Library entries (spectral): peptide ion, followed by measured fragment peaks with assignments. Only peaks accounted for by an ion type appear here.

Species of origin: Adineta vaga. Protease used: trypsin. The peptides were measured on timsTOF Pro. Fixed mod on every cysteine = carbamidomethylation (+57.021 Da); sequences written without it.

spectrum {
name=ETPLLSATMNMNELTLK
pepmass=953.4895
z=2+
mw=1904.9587
m/z | Intensität | Zuordnung
310.141 | 6 | b3-H2O
324.230 | 7 | int(PLL)
328.151 | 4 | b3
423.224 | 10 | b4-H2O
441.236 | 13 | b4
536.309 | 13 | b5-H2O
554.319 | 26 | b5
623.341 | 7 | b6-H2O
641.349 | 9 | b6
694.378 | 8 | b7-H2O
712.385 | 8 | b7
717.415 | 6 | y6
795.426 | 6 | b8-H2O
813.436 | 10 | b8
848.456 | 5 | y7
962.497 | 17 | y8
1093.540 | 7 | y9
1094.547 | 7 | y9 isotope
1194.582 | 20 | y10
1265.625 | 9 | y11
1352.656 | 23 | y12
1465.741 | 15 | y13
1657.864 | 15 | y15-H2O
1675.878 | 100 | y15
1776.935 | 4 | y16
}
Confidence in the match: 0.99

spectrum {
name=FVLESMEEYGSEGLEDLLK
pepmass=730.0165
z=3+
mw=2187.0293
m/z | Intensität | Zuordnung
330.168 | 9 | int(LES)
373.281 | 7 | y3
477.165 | 10 | int(ESME)
488.310 | 13 | y4
489.269 | 5 | b4
576.300 | 10 | b5
617.349 | 25 | y5
689.334 | 7 | b6-H2O
707.347 | 26 | b6
787.457 | 100 | y7
818.377 | 7 | b7-H2O
836.386 | 25 | b7
898.487 | 11 | y8-H2O
916.496 | 38 | y8
947.415 | 8 | b8-H2O
965.426 | 26 | b8
1003.529 | 26 | y9
1042.533 | 6 | y10-H2O
1060.551 | 51 | y10
1223.624 | 17 | y11
}
Confidence in the match: 0.99

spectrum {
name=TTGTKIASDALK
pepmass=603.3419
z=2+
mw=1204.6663
m/z | Intensität | Zuordnung
331.234 | 5 | y3
400.255 | 2 | int(GTKI)
533.292 | 6 | y5
584.339 | 2 | b6-H2O
585.330 | 2 | b6-NH3
673.387 | 4 | b7
699.409 | 5 | y7-H2O
717.414 | 19 | y7
742.412 | 2 | b8-H2O
760.425 | 2 | b8
845.509 | 11 | y8
857.438 | 2 | b9-H2O
875.454 | 7 | b9
918.487 | 2 | a10
928.471 | 3 | b10-H2O
946.482 | 9 | b10
985.572 | 2 | y10-H2O
1003.584 | 23 | y10
1041.567 | 2 | b11-H2O
1059.566 | 2 | b11
1104.629 | 15 | y11
1205.675 | 100 | parent
}
Confidence in the match: 0.99

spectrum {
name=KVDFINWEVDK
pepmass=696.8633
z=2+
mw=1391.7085
m/z | Intensität | Zuordnung
262.140 | 6 | y2
603.351 | 4 | b5
676.335 | 5 | y5
688.350 | 7 | parent-NH3++
790.373 | 7 | y6
903.464 | 8 | b7
1032.511 | 2 | b8
1165.555 | 13 | y9
1392.721 | 100 | parent
}
Confidence in the match: 0.99

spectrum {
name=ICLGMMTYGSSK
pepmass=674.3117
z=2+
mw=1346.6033
m/z | Intensität | Zuordnung
246.128 | 11 | a2
274.122 | 16 | b2
331.146 | 11 | int(CLG)
609.264 | 7 | y11-NH3++
609.767 | 9 | y11-NH3++ isotope
617.768 | 8 | y11++
642.309 | 34 | y6
773.354 | 49 | y7
904.395 | 19 | y8
961.411 | 100 | y9
1074.498 | 92 | y10
1234.531 | 18 | y11
1347.613 | 12 | parent
}
Confidence in the match: 0.99